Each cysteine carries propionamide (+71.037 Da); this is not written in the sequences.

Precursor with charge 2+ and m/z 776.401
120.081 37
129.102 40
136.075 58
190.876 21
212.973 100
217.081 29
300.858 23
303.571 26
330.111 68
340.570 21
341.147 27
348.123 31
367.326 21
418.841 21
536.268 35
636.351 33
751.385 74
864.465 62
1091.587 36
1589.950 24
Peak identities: 636.35 (y6); 751.39 (y7); 864.47 (y8); 1091.59 (y10); 217.08 (b2); 348.12 (b3); 129.10 (y1-H2O); 330.11 (b3-H2O)
Peptide call: DTMLNIIN[+0.9840]SSITTK
Probability: 0.90
Also possible: -
PTMs: deamidation on N8; Molecular formula: C65H114N16O25S; Calculated monoisotopic mass: 1550.7862 Da; Intensity explained: 47%; Bonds covered: 6 of 13; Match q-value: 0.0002; Protein: T-complex protein 1 subunit gamma (CCT3, Q3T0K2); Protein positions: 150-163; Precursor neutral mass: 1550.787 Da; Order not fixed by the main ion series: D1-T2, N5-I6, S9-K14

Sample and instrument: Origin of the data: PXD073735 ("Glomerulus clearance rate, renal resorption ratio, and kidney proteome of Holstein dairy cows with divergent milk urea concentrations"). organism=Bos taurus. Experimental condition: strain: German Holstein; material: kidney cortex and medulla; medium: total mixed ration, 15% crude protein. Protease: trypsin. The mass spectrometer used for acquisition was Q Exactive HF.